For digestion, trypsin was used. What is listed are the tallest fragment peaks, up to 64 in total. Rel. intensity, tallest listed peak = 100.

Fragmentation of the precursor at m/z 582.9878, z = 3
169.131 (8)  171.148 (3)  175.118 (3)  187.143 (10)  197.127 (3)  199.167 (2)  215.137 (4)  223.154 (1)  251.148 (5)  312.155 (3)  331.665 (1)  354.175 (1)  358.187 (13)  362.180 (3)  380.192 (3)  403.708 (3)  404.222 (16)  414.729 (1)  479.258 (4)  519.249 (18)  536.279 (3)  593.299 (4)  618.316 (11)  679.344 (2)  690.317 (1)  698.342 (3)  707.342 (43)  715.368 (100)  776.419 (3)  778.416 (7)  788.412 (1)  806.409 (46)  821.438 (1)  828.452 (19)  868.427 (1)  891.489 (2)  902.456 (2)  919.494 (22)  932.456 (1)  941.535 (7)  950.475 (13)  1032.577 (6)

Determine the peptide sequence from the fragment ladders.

In neutral form, the 3+ precursor at m/z 582.9878 has a mass of 1745.942 Da.

Beginning at water plus a proton (19.018), read the y ions from the C-terminus:
y1 175.118: +156.100 = R
y 404.222: +229.104 = a gap, perhaps Q + T
y 519.249: +115.027 = D
y 618.316: +99.067 = V
y 715.368: +97.052 = P
y 828.452: +113.084 = L/I
y 941.535: +113.083 = L/I
MH+ exceeds the last y ion by 805.41, corresponding to an open gap

b series (read from the N-terminus; start 1.007, a proton):
b2 251.148: +250.141 = a gap, perhaps H + L/I
b3 380.192: +129.044 = E
b4 479.258: +99.066 = V
b5 536.279: +57.021 = G
b6 593.299: +57.020 = G
b7 707.342: +114.043 = N
b8 806.409: +99.067 = V
b9 919.494: +113.085 = L/I
b10 1032.577: +113.083 = L/I

The steps fix [gap 250.141]EVGGNVLLPVD[gap 229.104]R, where a mass stands for residues that they leave open. Any L could be I.

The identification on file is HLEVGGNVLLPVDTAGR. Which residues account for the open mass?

Gap 250.141 -> HL (250.143)
Gap 229.104 -> TAG (229.106)
Its calculated mass is 1745.942 Da, and the precursor gives 1745.942.

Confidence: 99%
Fragment annotation: 175.118: y(1), 404.222: y(4), 519.249: y(5), 618.316: y(6), 715.368: y(7), 358.187: y(7)^2, 828.452: y(8), 414.729: y(8)^2, 941.535: y(9), 251.148: b(2), 380.192: b(3), 479.258: b(4), 536.279: b(5), 593.299: b(6), 707.342: b(7), 354.175: b(7)^2, 806.409: b(8), 403.708: b(8)^2, 919.494: b(9), 1032.577: b(10), 698.342: y(7)-NH3, 362.180: b(3)-H2O, 690.317: b(7)-NH3, 223.154: a(2), 679.344: a(7), 778.416: a(8), 169.131: int. PV-CO, 197.127: int. PV, 312.155: int. PVD